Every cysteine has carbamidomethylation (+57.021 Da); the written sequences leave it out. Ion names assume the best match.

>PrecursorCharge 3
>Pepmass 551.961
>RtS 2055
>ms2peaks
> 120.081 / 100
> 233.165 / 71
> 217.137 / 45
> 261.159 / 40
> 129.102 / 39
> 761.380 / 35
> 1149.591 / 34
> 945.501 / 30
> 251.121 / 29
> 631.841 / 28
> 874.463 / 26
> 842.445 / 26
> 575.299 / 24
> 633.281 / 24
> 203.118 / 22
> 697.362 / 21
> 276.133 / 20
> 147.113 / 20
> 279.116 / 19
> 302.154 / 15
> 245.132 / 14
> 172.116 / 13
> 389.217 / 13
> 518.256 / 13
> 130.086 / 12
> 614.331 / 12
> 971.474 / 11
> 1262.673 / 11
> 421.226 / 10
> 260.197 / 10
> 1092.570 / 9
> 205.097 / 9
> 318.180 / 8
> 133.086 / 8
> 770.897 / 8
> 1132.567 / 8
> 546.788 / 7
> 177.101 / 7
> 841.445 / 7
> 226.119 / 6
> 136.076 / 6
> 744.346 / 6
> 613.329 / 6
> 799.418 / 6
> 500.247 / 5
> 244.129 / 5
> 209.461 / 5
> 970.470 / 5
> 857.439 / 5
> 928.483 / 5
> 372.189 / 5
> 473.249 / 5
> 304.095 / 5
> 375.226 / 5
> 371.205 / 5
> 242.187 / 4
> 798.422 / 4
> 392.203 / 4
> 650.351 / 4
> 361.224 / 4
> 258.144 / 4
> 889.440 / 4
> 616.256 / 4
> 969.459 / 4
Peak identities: 147.113 y1 +K, 389.217 y3 +QN, 518.256 y4 +E, 633.281 y5 +D, 761.380 y6 +K, 874.463 y7 +L, 945.501 y8 +A, 473.249 y8++, 1092.570 y9 +F, 546.788 y9++, 1149.591 y10 +G, 575.299 y10++, 1262.673 y11 +L, 631.841 y11++, 770.897 y13++ +FM, 261.159 b2 +IF, 392.203 b3 +M, 697.362 b12++, 129.102 y1-H2O, 130.086 y1-NH3, 244.129 y2-NH3, 371.205 y3-H2O, 372.189 y3-NH3, 500.247 y4-H2O, 251.121 y4-NH3++, 616.256 y5-NH3, 744.346 y6-NH3, 857.439 y7-NH3, 1132.567 y10-NH3, 233.165 a2, 177.101 GF-CO internal, 205.097 GF internal, 217.137 ML-CO internal, 242.187 LK internal, 245.132 ML internal, 276.133 GFA internal, 279.116 FM internal, 302.154 MLG internal, 318.180 LGF internal, 120.081 Imm-F
Peptide call: IFMLGFALKDEQNK
Probability correct: 0.99
Molecular formula: C76H120N18O21S
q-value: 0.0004
Neutral mass: 1652.861 Da
Stretches of unproven order: none

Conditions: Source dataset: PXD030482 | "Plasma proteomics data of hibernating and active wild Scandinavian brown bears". The material is from Ursus arctos arctos. Experimental condition: material: blood plasma (EDTA); extract: 50K MWCO filter permeate. The peptides result from digestion with trypsin. The spectra come from Q Exactive HF, and fragmentation was by HCD.